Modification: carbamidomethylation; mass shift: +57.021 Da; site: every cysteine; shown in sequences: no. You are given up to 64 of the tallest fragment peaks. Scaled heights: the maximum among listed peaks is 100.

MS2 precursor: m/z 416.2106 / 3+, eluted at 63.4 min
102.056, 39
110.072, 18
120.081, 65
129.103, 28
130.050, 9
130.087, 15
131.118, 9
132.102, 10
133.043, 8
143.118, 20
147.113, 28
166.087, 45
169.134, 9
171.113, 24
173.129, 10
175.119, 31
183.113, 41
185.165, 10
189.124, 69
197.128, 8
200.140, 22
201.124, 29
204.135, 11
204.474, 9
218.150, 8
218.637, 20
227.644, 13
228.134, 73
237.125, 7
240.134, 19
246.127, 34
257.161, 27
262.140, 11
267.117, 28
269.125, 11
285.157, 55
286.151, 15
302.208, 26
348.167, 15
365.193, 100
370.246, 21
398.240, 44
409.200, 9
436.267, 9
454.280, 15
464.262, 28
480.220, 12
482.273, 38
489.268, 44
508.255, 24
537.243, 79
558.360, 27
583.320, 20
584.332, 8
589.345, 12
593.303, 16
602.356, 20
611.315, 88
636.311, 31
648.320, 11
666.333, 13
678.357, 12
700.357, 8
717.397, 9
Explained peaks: 175.12: y1 +R, 365.19: y2 +W[+3.9949], 480.22: y3 +D, 537.24: y4 +G, 269.13: y4++, 636.31: y5 +V, 286.15: b2 +ER, 482.27: b4 +PV, 611.32: b5 +E, 348.17: y2-NH3, 464.26: b4-H2O, 593.30: b5-H2O, 102.06: a1, 454.28: a4, 583.32: a5
Peptide: ERPVEVGDW[+3.9949]R
Posterior probability: 90%
Not ruled out: -
Formula: C53H83N17O18 | Precursor error: -0.2 ppm | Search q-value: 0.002 | Source protein: Troponin I, slow skeletal muscle (TNNI1, P19237) | Residues: 153-162 | Organism: Homo sapiens | Order not fixed by the main ion series: E1-R2, P3-V4

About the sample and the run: The sample comes from Homo sapiens. The proteins underwent trypsin digestion. Fragmented using HCD.